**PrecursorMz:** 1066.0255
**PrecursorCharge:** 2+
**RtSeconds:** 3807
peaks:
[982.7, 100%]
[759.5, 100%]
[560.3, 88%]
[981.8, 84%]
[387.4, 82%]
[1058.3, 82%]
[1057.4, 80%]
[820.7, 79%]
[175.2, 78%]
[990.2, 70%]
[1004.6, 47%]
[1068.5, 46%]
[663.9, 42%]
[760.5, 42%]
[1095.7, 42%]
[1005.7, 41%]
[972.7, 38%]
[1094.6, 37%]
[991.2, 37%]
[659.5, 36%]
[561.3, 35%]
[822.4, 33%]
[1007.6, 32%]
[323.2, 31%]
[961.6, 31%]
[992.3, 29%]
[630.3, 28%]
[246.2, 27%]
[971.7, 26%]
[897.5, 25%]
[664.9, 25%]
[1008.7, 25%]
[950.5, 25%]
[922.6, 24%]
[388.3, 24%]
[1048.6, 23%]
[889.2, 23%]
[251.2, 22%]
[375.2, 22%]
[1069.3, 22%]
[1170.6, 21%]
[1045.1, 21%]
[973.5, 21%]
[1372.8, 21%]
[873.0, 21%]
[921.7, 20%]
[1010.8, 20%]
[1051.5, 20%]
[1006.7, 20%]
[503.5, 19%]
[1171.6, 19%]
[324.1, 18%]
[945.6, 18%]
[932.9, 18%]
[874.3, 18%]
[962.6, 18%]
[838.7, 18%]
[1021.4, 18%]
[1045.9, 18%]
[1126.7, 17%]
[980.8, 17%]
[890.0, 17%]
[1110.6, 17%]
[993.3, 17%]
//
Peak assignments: 759.5 is y6; 387.4 is y3; 1057.4 is precursor-H2O^2; 820.7 is y14^2; 175.2 is y1; 663.9 is y11^2; 760.5 is y6 M+1; 659.5 is b6-NH3; 961.6 is b8; 630.3 is y5; 388.3 is y3 M+1; 1170.6 is y10; 1372.8 is b12; 873.0 is b15^2; 1171.6 is y10 M+1; 945.6 is y8; 962.6 is b8 M+1
Candidate peptides: {"SQFEALERPQADEQDIVR": 0.99}
PTMs: none
Elemental formula: C90H143N27O33
Calculated monoisotopic mass: 2130.0342 Da
Cleavages seen: 8 of 17
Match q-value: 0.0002
Neutral mass: 2130.036 Da
Stretches of unproven order: S1-E4, A5-E7, P9-Q10, A11-D12, Q14-D15, I16-V17

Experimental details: Digestion was done with trypsin. Spectra were acquired by HCD fragmentation; the instrument was Orbitrap Fusion. Fragments were measured at unit resolution, so match them within 0.5 m/z.